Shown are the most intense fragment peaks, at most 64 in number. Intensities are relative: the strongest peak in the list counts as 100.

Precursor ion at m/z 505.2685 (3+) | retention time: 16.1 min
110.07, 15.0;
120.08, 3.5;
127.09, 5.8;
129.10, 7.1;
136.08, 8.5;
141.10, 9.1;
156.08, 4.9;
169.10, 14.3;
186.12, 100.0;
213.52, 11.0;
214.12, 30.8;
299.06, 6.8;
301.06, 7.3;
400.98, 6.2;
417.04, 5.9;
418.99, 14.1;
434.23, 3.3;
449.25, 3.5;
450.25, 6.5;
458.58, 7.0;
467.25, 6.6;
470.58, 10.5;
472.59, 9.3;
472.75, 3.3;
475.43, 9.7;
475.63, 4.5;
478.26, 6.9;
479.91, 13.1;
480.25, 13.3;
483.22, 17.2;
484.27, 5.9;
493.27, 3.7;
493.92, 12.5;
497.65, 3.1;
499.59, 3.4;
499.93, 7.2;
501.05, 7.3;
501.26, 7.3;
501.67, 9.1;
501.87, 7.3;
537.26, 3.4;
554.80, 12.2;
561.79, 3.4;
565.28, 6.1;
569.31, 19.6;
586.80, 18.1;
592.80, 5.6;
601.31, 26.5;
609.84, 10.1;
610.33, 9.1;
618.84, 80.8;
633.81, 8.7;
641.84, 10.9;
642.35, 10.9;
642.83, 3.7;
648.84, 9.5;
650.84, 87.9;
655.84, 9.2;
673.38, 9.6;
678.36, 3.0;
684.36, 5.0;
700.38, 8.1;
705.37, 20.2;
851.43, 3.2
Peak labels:
450.25: y3
565.28: y4
678.36: y5
601.31: y9++
650.84: y10++
434.23: y10+++
700.38: y11++
467.25: y11+++
214.12: b2
684.36: b11++
129.10: y1-H2O
569.31: y9-CH4SO++
592.80: y9-NH3++
618.84: y10-CH4SO++
641.84: y10-H2O++
186.12: a2
499.59: precursor-NH3+++
110.07: imm(H)
642.35: y10-H2O++ 13C
Best hit: NVVTREHLDRM[+15.9949]K (near certain)
Elemental formula: C62H108N22O20S
Share of listed intensity explained: 54%
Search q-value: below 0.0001
Order not fixed by the main ion series: T4-H7, R10-M11

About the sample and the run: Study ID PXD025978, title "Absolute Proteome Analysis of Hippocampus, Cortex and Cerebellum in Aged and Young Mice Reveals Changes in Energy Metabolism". The sample material stems from Mus musculus. Sample conditions: strain: C57BL/10J; extract: SDS lysate, MED FASP LysC and trypsin digest. Proteolysis was carried out with trypsin. Fragmentation by HCD; spectra measured on Q Exactive HF.